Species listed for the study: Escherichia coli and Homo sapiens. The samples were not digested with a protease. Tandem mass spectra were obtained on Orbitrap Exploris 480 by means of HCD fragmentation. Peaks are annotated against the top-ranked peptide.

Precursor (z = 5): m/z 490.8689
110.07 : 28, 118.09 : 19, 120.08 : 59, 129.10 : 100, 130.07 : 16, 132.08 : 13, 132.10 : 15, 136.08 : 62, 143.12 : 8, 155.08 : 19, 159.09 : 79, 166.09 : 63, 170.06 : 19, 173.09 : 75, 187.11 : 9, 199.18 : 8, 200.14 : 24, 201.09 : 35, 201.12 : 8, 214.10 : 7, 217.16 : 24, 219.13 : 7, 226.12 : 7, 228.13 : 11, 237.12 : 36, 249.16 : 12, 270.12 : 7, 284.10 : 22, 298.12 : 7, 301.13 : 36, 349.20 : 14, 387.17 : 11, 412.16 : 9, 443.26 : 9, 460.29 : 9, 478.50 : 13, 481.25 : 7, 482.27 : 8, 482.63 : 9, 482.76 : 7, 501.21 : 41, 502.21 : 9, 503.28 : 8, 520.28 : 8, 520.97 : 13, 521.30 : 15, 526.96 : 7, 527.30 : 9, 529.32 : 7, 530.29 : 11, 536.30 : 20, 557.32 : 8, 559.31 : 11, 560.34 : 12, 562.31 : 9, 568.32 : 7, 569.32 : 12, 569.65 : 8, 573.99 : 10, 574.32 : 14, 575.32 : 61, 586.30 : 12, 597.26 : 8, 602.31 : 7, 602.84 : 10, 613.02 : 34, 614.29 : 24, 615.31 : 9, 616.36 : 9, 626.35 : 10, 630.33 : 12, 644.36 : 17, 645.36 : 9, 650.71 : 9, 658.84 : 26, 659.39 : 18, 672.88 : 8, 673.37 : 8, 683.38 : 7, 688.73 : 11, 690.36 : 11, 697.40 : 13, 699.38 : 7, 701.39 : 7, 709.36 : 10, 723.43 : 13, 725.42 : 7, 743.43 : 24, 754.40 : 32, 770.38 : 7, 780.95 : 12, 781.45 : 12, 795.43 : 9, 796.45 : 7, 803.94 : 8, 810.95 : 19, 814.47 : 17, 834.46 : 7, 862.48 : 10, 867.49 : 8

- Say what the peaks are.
  118.09 → y1 +V
217.16 → y2 +V
560.34 → y6
697.40 → y7 +H
349.20 → y7++
834.46 → y8 +H
602.84 → y11++ +EKI
659.39 → y12++ +L
723.43 → y13++ +K
482.63 → y13+++
780.95 → y14++ +D
520.97 → y14+++
862.48 → y15++ +Y
575.32 → y15+++
613.02 → y16+++ +L
650.71 → y17+++ +I
688.73 → y18+++ +N
201.09 → b2 +AE
387.17 → b3 +W
501.21 → b4 +N
614.29 → b5 +I
529.32 → y10-H2O++
709.36 → b6-H2O
615.31 → b10-NH3++
173.09 → a2
586.30 → a5
520.28 → int(LYDK)
527.30 → int(WNIL)
110.07 → imm. H
136.08 → imm. Y
159.09 → imm. W
521.30 → y14+++ 13C
781.45 → y14++ 13C

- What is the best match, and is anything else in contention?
  AEWNILYDKLEKIHHSGAKVV - almost certain, 99%

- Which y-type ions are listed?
  y1, y2, y6, y7, y8, y11, y12, y13, y14, y15, y16, y17 and y18.

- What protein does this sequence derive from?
  T-complex protein 1 subunit eta (CCT7, Q99832, Homo sapiens), residues 269 to 289.

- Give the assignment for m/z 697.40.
  m/z 697.40, ion y7, the last 7 residues (HSGAKVV), charge 1+.

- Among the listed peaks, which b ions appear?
  b2, b3, b4 and b5.